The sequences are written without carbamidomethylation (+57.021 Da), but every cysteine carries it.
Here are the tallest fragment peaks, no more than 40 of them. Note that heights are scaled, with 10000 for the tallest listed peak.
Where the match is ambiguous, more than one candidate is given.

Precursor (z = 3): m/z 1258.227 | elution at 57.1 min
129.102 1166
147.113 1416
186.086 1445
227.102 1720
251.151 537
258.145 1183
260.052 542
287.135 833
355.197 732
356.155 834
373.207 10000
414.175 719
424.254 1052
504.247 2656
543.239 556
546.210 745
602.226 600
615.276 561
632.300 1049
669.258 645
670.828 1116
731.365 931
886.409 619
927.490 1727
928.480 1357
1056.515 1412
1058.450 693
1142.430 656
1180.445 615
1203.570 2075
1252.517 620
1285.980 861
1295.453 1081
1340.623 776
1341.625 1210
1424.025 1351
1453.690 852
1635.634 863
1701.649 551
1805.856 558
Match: ANTSGDFEKDDDAYKTEDSDDIHFEPVVQMPEK [90%]
Modifications: none
Chemical formula: C161H238N40O63S
Calculated mass: 3771.6370 Da
Cleavages seen: 12 of 32
Order taken from the database: A1-N2, S4-D6, F7-D11, D12-I22, H23-F24, P26-V27, P31-E32
Ion assignments: 147.113 is y1; 373.207 is y3; 504.247 is y4; 632.300 is y5; 731.365 is y6; 927.490 is y8; 1056.515 is y9; 670.828 is y11++; 186.086 is b2; 287.135 is b3; 546.210 is b6; 1180.445 is b11; 129.102 is y1-H2O; 258.145 is y2-H2O; 355.197 is y3-H2O; 615.276 is y5-NH3; 356.155 is b4-H2O; 1252.517 is prec-NH3+++; 227.102 is internal-EP; 251.151 is internal-IH; 414.175 is internal-HFE; 424.254 is internal-PVVQ

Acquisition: Source species: Homo sapiens. Protease: trypsin. Fragmentation | HCD.